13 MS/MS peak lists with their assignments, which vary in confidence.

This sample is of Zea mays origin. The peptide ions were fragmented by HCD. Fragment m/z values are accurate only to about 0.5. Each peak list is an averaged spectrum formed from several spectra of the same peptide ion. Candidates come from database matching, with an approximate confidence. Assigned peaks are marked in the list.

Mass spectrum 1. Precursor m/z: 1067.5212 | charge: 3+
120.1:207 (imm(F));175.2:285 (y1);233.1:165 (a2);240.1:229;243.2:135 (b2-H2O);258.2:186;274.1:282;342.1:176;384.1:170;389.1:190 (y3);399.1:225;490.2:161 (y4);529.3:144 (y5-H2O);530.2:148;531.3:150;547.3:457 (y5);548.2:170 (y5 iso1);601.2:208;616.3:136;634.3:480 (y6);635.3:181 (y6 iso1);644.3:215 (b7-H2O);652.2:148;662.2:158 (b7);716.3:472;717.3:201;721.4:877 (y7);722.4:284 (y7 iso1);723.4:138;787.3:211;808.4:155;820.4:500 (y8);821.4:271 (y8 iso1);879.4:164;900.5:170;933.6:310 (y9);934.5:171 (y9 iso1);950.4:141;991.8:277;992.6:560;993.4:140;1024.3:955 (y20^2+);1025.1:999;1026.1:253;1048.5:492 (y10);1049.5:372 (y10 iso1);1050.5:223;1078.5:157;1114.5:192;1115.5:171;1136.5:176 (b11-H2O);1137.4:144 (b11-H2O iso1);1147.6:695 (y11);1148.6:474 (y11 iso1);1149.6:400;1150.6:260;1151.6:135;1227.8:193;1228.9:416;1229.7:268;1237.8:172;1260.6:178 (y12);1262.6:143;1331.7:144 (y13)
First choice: FLSADGALESYPPMGM(+15.99)ADAIVDLVSSGTTLR 50%; or FLSADGALESYPPM(+15.99)GMADAIVDLVSSGTTLR 45%
The fragments leave the site open.

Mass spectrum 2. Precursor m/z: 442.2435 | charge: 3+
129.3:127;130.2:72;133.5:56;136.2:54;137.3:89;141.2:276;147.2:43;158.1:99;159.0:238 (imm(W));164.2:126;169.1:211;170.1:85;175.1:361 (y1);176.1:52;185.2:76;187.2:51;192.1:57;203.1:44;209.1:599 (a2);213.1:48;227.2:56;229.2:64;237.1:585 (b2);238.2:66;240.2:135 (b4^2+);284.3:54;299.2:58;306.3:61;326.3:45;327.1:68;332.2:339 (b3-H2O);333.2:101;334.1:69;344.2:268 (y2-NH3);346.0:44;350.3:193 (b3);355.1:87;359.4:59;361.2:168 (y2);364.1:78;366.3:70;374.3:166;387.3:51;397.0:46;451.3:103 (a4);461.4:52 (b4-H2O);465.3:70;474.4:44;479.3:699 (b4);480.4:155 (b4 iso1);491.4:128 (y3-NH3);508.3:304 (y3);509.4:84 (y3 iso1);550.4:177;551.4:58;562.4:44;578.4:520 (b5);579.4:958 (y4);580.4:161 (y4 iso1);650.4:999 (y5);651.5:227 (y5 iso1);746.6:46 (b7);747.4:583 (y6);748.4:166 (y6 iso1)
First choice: HVLEVPAAFWR 99%
Theoretical neutral mass: 1323.7088 Da

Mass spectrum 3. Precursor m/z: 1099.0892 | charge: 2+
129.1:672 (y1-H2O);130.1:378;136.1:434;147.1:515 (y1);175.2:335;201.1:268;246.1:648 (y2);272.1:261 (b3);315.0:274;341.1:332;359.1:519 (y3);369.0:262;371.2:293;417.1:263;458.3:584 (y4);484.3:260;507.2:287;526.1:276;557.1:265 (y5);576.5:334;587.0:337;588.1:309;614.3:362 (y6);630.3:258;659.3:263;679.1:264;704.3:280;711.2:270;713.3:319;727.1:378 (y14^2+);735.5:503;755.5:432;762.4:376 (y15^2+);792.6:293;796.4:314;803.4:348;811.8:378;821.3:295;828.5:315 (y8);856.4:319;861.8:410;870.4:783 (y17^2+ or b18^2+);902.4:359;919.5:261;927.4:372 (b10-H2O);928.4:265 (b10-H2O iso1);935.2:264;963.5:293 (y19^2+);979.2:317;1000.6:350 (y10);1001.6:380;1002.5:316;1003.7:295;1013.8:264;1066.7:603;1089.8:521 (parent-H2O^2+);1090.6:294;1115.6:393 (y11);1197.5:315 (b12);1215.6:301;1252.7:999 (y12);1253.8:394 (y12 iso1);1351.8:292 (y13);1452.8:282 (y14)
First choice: GITADESATVHDTATLGVVIVK 99%
Theoretical neutral mass: 2196.1638 Da

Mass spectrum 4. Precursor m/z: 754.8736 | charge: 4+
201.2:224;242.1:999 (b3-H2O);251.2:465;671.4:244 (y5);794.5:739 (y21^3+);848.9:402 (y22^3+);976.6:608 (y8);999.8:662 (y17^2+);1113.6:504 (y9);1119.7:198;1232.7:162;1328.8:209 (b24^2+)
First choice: GSDVDYSPVVHSYAIVTLHSAFFYVDK 90%
Theoretical neutral mass: 3015.4654 Da

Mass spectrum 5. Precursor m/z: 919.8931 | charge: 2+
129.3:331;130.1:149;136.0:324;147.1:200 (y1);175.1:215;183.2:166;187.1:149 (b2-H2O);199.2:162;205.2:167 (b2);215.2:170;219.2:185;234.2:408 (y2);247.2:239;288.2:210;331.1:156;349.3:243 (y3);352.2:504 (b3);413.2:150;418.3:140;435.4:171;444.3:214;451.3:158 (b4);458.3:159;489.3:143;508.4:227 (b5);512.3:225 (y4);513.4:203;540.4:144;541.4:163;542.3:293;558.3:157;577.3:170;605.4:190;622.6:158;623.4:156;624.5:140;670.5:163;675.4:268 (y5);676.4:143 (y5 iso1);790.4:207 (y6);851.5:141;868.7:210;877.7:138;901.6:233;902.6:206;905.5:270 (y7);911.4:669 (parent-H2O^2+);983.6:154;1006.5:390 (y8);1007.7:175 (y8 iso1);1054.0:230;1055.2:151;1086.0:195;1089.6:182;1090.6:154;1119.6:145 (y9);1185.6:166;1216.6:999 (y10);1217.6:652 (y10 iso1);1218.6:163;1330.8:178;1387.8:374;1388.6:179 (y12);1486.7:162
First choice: GFM(+15.99)VGN(+0.98)PLTDDYYDSK 99%
Theoretical neutral mass: 1837.7716 Da

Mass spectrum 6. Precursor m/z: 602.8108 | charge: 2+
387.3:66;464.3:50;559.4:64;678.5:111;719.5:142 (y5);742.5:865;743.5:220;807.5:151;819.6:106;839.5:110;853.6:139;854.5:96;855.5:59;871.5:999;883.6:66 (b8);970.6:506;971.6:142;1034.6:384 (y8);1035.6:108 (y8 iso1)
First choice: GLVESM(+15.99)HIFR 90%
Theoretical neutral mass: 1203.6070 Da

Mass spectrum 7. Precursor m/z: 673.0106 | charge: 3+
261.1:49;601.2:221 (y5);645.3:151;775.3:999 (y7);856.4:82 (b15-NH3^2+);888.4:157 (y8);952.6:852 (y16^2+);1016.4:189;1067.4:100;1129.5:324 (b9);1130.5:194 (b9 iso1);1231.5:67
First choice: IPYRPVEC(+57.02)NLSSLPTDR 90%
Theoretical neutral mass: 2016.0099 Da

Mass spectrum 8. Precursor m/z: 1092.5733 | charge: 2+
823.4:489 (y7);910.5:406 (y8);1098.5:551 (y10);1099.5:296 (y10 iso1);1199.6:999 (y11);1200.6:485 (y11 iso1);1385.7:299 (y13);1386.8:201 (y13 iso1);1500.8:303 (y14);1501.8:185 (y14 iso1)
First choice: IAEQLEDSVTSTSPLLDPLR 90%
Theoretical neutral mass: 2183.1321 Da

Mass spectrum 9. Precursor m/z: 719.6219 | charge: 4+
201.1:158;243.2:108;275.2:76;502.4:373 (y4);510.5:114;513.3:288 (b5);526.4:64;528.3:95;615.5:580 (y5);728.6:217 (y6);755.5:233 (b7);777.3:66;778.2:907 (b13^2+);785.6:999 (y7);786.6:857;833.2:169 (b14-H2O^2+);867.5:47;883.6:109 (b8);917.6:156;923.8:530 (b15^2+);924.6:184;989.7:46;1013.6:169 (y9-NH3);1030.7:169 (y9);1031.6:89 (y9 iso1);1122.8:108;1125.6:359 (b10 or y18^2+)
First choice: GRVAELEQELHEYQYNMGLLLIEK 90%
Theoretical neutral mass: 2874.4586 Da

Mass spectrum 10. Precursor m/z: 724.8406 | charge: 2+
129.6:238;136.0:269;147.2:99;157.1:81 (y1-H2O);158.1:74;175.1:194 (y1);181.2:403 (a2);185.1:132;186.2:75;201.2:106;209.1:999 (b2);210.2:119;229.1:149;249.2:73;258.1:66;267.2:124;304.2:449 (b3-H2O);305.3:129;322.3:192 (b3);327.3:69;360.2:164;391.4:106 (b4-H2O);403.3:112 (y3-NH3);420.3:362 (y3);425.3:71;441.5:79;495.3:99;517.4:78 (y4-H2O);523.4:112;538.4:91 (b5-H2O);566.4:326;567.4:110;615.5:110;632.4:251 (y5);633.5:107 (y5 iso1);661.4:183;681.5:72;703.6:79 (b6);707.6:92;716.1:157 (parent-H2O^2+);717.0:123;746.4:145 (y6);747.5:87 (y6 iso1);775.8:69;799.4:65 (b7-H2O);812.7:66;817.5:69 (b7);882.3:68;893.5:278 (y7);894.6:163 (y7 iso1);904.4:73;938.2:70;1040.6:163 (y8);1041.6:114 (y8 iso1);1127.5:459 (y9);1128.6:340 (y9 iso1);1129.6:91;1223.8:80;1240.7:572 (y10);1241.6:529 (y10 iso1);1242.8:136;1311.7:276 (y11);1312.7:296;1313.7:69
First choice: HALSFFNPDNMR 99%
Theoretical neutral mass: 1447.6667 Da

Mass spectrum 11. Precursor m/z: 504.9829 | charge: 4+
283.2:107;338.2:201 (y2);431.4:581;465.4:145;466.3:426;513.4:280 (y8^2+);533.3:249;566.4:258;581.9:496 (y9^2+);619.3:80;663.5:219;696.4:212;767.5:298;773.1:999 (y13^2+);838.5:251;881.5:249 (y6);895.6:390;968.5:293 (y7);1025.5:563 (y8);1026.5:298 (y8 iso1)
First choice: FNNPPDGLHGSWYGHYR 90%
Theoretical neutral mass: 2015.9027 Da

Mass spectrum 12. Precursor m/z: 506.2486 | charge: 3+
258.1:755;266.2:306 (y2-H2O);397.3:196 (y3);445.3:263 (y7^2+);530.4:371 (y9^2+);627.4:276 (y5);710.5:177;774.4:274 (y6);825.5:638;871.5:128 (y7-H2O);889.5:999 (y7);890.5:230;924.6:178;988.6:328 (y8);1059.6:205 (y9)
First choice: GTLGEAVDM(+15.99)ETIHK 90%
Theoretical neutral mass: 1515.7239 Da

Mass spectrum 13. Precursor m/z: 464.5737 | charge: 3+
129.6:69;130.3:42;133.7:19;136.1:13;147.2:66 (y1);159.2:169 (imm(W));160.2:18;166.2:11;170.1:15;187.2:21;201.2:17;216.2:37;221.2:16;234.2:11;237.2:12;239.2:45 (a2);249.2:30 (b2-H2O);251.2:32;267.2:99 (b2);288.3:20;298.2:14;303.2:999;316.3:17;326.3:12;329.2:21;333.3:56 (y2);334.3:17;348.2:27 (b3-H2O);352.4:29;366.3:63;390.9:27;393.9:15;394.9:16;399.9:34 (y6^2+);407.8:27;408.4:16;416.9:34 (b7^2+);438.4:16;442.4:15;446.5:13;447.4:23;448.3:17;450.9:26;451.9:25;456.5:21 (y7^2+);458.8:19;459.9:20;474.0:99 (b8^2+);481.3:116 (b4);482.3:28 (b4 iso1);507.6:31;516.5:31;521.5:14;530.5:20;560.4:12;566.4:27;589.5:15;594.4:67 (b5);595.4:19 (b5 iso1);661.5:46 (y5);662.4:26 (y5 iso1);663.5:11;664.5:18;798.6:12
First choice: HEVDLHTNIWK 99%
Theoretical neutral mass: 1390.6993 Da